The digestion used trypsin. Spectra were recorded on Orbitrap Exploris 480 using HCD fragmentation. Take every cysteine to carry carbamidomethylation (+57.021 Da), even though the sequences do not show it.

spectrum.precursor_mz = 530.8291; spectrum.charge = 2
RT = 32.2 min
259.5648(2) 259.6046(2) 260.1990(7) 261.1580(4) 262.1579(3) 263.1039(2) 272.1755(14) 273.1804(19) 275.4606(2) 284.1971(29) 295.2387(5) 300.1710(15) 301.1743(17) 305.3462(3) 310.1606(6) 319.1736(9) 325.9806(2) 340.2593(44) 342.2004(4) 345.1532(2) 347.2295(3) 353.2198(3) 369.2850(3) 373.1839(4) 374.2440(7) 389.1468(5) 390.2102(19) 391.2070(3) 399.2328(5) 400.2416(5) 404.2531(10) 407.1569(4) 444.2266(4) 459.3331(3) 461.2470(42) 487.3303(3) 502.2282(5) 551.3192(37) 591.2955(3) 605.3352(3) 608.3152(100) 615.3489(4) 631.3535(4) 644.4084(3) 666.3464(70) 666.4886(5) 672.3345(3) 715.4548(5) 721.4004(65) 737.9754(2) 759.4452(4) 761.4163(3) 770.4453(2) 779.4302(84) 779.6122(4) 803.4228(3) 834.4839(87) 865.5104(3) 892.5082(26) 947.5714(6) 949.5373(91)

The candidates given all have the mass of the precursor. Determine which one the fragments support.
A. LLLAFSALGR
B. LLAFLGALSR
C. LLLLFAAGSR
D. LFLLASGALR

Option C, LLLLFAAGSR.

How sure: 99%
Peaks accounted for:
261.1580  int. LF
319.1736  y3
340.2593  b3
373.1839  y4-NH3
374.2440  int. LLF
390.2102  y4
461.2470  y5
487.3303  int. LLLF
608.3152  y6
721.4004  y7
834.4839  y8
947.5714  y9
Probable co-eluting peptide: LGLLDFGSIK, 2+, precursor 531.81. Ions: y2 260.1990, b3 284.1971, y3 347.2295, y4 404.2531, y5 551.3192, y6 666.3464, y7 779.4302, y9 949.5373